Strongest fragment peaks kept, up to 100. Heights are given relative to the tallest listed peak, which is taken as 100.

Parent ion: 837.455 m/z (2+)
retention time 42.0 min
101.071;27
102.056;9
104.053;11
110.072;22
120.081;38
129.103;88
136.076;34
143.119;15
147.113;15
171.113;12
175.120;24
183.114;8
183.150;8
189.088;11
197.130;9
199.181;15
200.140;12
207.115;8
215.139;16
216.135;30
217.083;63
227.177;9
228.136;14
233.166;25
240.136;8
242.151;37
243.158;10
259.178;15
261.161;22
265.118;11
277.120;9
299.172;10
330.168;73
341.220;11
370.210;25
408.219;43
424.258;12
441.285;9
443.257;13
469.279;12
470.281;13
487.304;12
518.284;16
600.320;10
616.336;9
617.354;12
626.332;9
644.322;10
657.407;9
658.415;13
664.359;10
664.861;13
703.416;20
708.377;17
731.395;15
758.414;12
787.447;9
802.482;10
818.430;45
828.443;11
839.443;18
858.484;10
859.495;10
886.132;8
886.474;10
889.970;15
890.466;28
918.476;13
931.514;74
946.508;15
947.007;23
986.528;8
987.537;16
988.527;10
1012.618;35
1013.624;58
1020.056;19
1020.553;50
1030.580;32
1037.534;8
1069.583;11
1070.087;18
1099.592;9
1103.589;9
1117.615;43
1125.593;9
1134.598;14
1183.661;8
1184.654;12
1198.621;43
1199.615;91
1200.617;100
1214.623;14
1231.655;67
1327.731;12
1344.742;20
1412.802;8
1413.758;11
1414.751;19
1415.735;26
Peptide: SELLNSVLSNVEEIK (confident)
Modifications: none | Bonds covered: 11 of 14 | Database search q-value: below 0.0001 | Protein match: Glutamine--fructose-6-phosphate aminotransferase [isomerizing] (glmS, Q6LWM9) | Residues whose order the peaks leave open: S1-E2, E12-I14
What each peak is:
* 129.103 = y1-H2O
* 931.514 = y8
* 330.168 = b3
* 1231.655 = y11
* 217.083 = b2
* 818.430 = y7
* 1117.615 = y10
* 1030.580 = y9
* 1344.742 = y12
* 518.284 = y4
* 731.395 = y6
* 147.113 = y1
* 1214.623 = y11-NH3
* 664.861 = y12-NH3²⁺ 13C
* 443.257 = b4
* 617.354 = y5
* 189.088 = a2
* 341.220 = internal-LLN
* 828.443 = parent-H2O²⁺
* 600.320 = y5-NH3
* 664.359 = y12-NH3²⁺
* 644.322 = b6
* 102.056 = imm. E
* 616.336 = y11²⁺

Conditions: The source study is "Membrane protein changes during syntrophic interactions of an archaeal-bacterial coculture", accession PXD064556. Species listed for the study: Nitratidesulfovibrio vulgaris str. Hildenborough and Methanococcus maripaludis S2. Sample details: material: whole cells; medium: CCMA medium, anaerobic, 37 °C; time: stationary phase. The enzyme used for digestion was trypsin. Spectra were acquired by HCD fragmentation; the instrument was Orbitrap Exploris 480.